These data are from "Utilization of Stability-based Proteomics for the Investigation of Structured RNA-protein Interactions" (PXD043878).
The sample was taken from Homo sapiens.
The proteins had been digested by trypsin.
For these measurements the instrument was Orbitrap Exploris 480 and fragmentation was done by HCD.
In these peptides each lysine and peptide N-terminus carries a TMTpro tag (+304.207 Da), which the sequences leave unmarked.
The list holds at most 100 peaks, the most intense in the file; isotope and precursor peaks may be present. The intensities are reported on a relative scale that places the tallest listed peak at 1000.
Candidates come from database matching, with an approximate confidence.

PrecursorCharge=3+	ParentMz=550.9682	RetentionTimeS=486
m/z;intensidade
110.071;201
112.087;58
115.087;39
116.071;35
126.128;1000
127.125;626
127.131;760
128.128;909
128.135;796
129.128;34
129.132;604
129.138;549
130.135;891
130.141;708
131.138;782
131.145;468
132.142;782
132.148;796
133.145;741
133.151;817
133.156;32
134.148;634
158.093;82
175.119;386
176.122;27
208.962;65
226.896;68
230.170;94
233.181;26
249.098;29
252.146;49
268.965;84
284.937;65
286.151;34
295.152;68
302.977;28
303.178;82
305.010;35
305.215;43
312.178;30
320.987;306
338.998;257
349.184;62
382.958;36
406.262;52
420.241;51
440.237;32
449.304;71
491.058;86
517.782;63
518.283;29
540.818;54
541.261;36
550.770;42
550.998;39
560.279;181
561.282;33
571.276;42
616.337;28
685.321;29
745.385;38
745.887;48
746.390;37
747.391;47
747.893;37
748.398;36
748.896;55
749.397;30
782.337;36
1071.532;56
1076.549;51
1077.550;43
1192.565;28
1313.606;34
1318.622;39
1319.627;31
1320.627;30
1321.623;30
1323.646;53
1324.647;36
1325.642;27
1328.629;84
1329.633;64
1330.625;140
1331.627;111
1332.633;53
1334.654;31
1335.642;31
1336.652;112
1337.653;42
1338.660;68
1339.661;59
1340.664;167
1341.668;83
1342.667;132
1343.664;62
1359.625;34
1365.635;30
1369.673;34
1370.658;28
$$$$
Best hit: DKNNMQHR (confidence 99%)
Elemental formula: C56[13C]14H117N19[15N]4O20S | Calculated monoisotopic mass: 1649.8917 Da | Precursor mass error: -5.4 ppm | Bonds covered: 6 of 7 | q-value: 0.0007 | Protein's organism: Homo sapiens | Stretches of unproven order: K2-N3
Assignments: {"126.13": "reporter ion", "128.13": "reporter ion", "130.14": "reporter ion", "133.15": "reporter ion", "128.14": "reporter ion", "132.15": "reporter ion", "131.14": "reporter ion", "132.14": "reporter ion", "127.13": "reporter ion", "133.15": "reporter ion", "130.14": "reporter ion", "134.15": "reporter ion", "127.13": "reporter ion", "129.13": "reporter ion", "129.14": "reporter ion", "131.15": "reporter ion", "175.12": "y1", "110.07": "H immonium", "158.09": "y1-NH3", "295.15": "y2-NH3", "112.09": "R-NH3 immonium", "540.82": "b4^2+", "420.24": "b1", "305.22": "whole tag", "571.28": "y4", "782.34": "y6-NH3", "129.13": "reporter ion", "440.24": "y3", "133.16": "reporter ion", "312.18": "y2", "685.32": "y5", "616.34": "y7^2+", "176.12": "y1 iso1"}